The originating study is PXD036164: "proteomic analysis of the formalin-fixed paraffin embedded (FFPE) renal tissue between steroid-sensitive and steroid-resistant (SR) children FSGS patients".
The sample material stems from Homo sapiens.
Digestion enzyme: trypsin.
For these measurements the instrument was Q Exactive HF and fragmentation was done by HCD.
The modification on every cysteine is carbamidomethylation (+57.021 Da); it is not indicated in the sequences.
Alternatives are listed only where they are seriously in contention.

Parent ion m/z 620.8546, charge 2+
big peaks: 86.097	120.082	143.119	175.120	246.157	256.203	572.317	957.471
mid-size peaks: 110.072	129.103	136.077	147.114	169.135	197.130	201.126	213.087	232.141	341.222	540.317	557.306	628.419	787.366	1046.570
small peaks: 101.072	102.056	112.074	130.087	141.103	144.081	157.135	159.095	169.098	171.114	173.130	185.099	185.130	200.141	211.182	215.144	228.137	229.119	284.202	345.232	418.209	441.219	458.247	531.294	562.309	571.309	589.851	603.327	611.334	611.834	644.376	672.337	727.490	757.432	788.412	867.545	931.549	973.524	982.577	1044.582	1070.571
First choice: VPATN[+0.9840]LILGEGR, probability 85%
Chemical formula: C54H93N15O18
Bonds covered: 8 of 11
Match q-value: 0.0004
From protein: Acyl-CoA dehydrogenase family member 11 (ACAD11, Q709F0)
Neutral mass: 1239.695 Da
Annotated peaks: immonium L/I 86.097, immonium E 102.056, a2 169.135, y1 175.120, b2 197.130, y2 232.141, y4 418.209, y5 531.294, y11-H2O 2+ 562.309, y11 2+ 571.309, precursor-H2O 2+ 611.834, y6 644.376, y9 973.524, y10 1044.582